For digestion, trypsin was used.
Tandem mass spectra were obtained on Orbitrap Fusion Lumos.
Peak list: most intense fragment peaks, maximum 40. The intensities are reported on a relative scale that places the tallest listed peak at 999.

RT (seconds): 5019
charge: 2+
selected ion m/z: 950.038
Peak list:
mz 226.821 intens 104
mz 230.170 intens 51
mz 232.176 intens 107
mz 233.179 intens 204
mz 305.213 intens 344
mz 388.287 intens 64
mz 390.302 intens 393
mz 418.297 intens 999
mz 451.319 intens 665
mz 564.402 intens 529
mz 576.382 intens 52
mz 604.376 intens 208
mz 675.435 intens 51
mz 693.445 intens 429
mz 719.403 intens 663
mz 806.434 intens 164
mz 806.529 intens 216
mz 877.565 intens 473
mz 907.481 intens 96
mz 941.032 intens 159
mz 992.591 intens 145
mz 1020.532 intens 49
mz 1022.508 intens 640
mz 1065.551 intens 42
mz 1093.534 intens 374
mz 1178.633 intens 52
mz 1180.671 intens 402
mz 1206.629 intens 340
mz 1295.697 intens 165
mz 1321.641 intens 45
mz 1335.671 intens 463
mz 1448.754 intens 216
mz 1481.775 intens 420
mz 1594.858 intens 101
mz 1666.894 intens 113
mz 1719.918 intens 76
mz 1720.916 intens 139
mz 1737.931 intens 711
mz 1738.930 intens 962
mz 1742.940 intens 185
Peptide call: [TMTpro]-IWDSTDALELK[TMTpro]
Certainty: 0.99
Alternatives: -
Intensity explained: 71%; Precursor neutral mass: 1898.061 Da; Stretches of unproven order: none
Peak annotations: 418.297: b1, 451.319: y1, 719.403: b3, 1022.508: b6, 564.402: y2, 877.565: y5, 1335.671: b9, 693.445: y3, 1481.775: y10, 1180.671: y8, 390.302: a1, 305.213: intact tag, 1206.629: b8, 806.529: y4, 1448.754: b10, 604.376: b2, 1295.697: y9, 806.434: b4, 941.032: prec-18^2, 992.591: y6, 907.481: b5, 1178.633: a8, 576.382: a2, 675.435: y3-18